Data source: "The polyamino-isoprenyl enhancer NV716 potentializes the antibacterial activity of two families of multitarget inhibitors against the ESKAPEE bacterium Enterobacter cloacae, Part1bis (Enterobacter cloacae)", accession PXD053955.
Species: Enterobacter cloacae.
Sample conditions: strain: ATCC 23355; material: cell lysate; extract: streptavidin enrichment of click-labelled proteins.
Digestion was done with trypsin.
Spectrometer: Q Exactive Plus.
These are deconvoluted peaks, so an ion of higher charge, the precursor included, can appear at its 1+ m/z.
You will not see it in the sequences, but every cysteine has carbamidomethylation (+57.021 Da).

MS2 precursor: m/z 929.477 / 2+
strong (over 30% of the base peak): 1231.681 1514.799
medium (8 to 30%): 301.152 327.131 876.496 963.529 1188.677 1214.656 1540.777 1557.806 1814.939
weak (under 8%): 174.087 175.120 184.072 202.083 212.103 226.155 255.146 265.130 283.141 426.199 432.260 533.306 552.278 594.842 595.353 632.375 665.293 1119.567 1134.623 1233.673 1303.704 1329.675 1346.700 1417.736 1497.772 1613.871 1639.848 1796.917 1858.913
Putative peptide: NSVPNDPK[+43.0058]SPFVTSGIR (90%)
Formula: C80H128N24O27
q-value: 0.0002
Measured neutral mass: 1856.939 Da
Order not shown by the fragments: N1-S2, P4-N5, P10-F11, S14-I16
What each peak is: 174.087 -> a_2 | 175.120 -> y_1 | 184.072 -> b_2-H2O | 202.083 -> b_2 | 212.103 -> int(PN) | 283.141 -> b_3-H2O | 301.152 -> b_3 | 327.131 -> int(PND) | 426.199 -> int(VPND) | 432.260 -> y_4 | 533.306 -> y_5 | 632.375 -> y_6 | 876.496 -> y_8 | 963.529 -> y_9 | 1134.623 -> y_10 | 1214.656 -> y_11-NH3 | 1231.681 -> y_11 | 1329.675 -> y_12-NH3 | 1346.700 -> y_12 | 1540.777 -> y_14-NH3 | 1557.806 -> y_14 | 1639.848 -> y_15-NH3